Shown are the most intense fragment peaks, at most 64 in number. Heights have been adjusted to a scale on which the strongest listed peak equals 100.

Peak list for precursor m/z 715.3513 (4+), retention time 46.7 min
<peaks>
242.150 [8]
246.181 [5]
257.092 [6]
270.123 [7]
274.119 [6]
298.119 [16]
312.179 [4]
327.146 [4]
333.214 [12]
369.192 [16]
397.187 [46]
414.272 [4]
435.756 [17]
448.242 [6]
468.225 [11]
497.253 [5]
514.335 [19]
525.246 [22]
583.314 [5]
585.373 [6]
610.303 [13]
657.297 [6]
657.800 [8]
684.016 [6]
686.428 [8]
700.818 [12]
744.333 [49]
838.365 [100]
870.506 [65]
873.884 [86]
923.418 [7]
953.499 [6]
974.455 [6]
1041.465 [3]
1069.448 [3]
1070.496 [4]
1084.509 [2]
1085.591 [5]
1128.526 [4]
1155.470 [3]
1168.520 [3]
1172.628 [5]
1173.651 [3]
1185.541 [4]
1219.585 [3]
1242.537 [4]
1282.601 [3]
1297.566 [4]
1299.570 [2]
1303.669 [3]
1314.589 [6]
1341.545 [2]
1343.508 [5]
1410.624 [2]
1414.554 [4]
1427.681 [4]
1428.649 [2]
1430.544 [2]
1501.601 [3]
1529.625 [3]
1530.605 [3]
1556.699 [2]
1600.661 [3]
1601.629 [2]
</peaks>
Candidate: WSAEEPKEEVELQMSSQPSTAPAKAK, 90%
Molecular formula: C123H196N32O44S; Theoretical neutral mass: 2857.3804 Da; Precursor error: -1.5 ppm; Explained intensity: 23%; Bonds covered: 10 of 25; Protein: Developmental pluripotency-associated protein 4 (Dppa4, Q8CCG4); Residues: 9-34; Species: Mus musculus; Stretches of unproven order: W1-S2, A3-V10, S16-Q17, P18-T20, P22-K26
Matched peaks:
b2	274.119
b3-18	327.146
y9^2+	435.756
y5	514.335
y6	585.373
b11^2+	657.800
y9	870.506
b9-17	1069.448
y11	1085.591
b10-17	1168.520
y12	1172.628
b10	1185.541
b11-17	1297.566
y13	1303.669
b11	1314.589
b12	1427.681

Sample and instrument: The sample analysed here came from Mus musculus. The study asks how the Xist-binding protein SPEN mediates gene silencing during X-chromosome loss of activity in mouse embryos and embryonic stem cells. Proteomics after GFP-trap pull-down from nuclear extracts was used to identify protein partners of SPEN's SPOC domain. Conditions of this sample: material: nuclear extract; extract: GFP-trap immunoprecipitate. The protease used was trypsin. Fragmentation by HCD; spectra measured on Q Exactive HF-X.